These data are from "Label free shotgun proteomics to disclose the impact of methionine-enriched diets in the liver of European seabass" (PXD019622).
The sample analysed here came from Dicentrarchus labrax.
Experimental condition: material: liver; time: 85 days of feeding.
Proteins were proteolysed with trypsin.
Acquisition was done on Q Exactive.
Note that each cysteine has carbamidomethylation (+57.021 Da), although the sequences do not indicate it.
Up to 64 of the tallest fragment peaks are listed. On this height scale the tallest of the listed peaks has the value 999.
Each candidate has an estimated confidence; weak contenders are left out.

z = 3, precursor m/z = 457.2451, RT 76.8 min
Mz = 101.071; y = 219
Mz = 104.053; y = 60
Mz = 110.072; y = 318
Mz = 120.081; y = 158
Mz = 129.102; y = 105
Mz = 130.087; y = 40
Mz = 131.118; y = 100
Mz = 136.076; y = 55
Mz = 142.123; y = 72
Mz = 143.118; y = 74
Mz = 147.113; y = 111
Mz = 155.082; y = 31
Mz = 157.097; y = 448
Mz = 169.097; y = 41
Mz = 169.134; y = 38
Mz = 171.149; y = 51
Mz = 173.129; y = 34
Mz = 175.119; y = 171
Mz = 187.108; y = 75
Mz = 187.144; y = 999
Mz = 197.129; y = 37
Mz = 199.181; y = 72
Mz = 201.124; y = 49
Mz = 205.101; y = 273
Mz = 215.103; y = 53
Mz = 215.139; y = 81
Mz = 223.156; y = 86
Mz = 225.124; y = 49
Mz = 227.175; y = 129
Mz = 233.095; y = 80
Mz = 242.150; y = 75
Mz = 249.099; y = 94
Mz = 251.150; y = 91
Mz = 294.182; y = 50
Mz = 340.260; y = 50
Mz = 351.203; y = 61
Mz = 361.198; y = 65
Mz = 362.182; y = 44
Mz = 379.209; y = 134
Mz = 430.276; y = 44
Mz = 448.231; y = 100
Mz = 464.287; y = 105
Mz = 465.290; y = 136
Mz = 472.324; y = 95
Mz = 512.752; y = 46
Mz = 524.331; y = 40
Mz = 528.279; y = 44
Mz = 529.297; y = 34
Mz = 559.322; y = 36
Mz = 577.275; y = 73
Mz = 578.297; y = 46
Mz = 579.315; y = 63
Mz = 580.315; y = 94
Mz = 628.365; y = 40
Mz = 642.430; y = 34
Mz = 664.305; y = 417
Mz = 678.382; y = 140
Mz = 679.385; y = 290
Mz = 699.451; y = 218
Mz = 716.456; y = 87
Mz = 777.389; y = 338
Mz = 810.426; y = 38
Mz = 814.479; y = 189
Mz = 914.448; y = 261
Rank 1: TILQHLSESWR
Certainty: 99%
Formula: C61H96N18O18 | Calculated monoisotopic mass: 1368.7150 Da | Explained intensity: 42% | Bond coverage: 8 of 10 | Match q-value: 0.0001 | Protein's organism: Dicentrarchus labrax | Order taken from the database: T1-I2, L3-Q4
Assigned peaks:
Imm-Q: 101.071
Imm-H: 110.072
y1: 175.119
a2: 187.144
b2-H2O: 197.129
b2: 215.139
y2: 361.198
internal LQH: 379.209
y3: 448.231
y8-H2O^2+: 512.752
y4: 577.275
y9^2+: 578.297
y5: 664.305
y6: 777.389
y7: 914.448
Probably co-isolated: TMVDLGFK/2 at m/z 455.74, with y1 147.113, b2 233.095, y2 294.182, y3 351.203, y4 464.287, y5 579.315, y6 678.382